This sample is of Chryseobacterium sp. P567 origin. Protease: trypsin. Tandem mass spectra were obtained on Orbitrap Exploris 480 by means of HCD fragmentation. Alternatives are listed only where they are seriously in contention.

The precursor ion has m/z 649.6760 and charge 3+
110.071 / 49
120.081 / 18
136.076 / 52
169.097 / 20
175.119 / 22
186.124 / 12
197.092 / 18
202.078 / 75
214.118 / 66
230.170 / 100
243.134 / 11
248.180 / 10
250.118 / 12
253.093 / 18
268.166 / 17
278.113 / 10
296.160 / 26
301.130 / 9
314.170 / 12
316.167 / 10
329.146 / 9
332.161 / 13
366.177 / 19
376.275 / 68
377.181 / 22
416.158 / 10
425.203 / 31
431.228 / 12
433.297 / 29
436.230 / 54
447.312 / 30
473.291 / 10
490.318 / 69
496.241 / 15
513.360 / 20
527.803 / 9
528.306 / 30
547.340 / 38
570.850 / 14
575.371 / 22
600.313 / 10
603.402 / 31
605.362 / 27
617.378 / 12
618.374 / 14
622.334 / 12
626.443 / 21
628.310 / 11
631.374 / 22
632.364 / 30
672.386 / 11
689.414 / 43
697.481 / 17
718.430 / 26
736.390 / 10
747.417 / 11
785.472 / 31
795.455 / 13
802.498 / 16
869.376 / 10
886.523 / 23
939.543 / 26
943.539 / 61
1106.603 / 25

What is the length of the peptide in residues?
It contains 15 residues.

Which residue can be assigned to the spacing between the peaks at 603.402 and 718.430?
The observed gap, 115.028, agrees with the residue mass of aspartate (D), 115.027.

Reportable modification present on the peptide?
The answer is yes: a TMT 6/10/11-plex tag on K15.

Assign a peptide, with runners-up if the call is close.
VNYVIDHYGPADLNK(+229.16)
How sure: confident

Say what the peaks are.
  110.071 immonium H
  136.076 immonium Y
  186.124 a2
  197.092 b2-NH3
  214.118 b2
  230.170 cleaved tag
  366.177 internal-IDH
  376.275 y1
  377.181 b3
  416.158 internal-DHY
  473.291 y2-NH3
  490.318 y2
  603.402 y3
  622.334 y9 2+
  718.430 y4
  736.390 y11 2+
  886.523 y6
  943.539 y7
  1106.603 y8

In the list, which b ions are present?
b2 and b3.